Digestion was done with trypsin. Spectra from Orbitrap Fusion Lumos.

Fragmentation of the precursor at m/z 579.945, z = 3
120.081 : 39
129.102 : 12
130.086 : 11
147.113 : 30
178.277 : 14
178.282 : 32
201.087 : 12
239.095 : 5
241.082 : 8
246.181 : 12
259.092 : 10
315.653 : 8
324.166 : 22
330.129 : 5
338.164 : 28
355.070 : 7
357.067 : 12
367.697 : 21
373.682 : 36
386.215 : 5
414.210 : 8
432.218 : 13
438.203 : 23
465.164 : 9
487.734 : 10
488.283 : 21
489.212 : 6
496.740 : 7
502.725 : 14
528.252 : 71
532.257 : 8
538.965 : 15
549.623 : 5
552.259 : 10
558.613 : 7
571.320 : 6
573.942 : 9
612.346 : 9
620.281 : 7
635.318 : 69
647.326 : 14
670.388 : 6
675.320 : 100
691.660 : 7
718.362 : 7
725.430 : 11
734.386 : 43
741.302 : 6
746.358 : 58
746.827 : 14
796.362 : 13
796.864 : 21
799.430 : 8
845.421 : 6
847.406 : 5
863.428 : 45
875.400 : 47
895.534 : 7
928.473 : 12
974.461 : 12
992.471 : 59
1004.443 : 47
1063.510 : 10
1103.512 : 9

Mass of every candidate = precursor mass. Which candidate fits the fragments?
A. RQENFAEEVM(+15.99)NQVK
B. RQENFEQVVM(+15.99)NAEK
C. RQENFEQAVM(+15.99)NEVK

The answer is A. Per candidate, the matched b and y ions number 26 for A, 8 for B and 10 for C.

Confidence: firm
Peaks accounted for:
mz,ion
147.113,y1
246.181,y2
488.283,y4
635.318,y5
734.386,y6
367.697,y6^2+
863.428,y7
432.218,y7^2+
992.471,y8
496.740,y8^2+
1063.510,y9
532.257,y9^2+
414.210,b3
528.252,b4
675.320,b5
338.164,b5^2+
746.358,b6
373.682,b6^2+
875.400,b7
438.203,b7^2+
1004.443,b8
502.725,b8^2+
1103.512,b9
552.259,b9^2+
746.827,b12^2+
796.362,b13^2+
129.102,y1-H2O
130.086,y1-NH3
571.320,y5-CH4SO
670.388,y6-CH4SO
799.430,y7-CH4SO
845.421,y7-H2O
928.473,y8-CH4SO
974.461,y8-H2O
487.734,y8-H2O^2+
386.215,a3
647.326,a5
718.362,a6
847.406,a7
558.613,precursor-CH4SO^3+
573.942,precursor-H2O^3+
201.087,AE internal
241.082,EE-H2O internal
259.092,EE internal
330.129,AEE internal
489.212,VM(+15.99)NQ internal
120.081,F immonium
796.864,b13^2+ iso1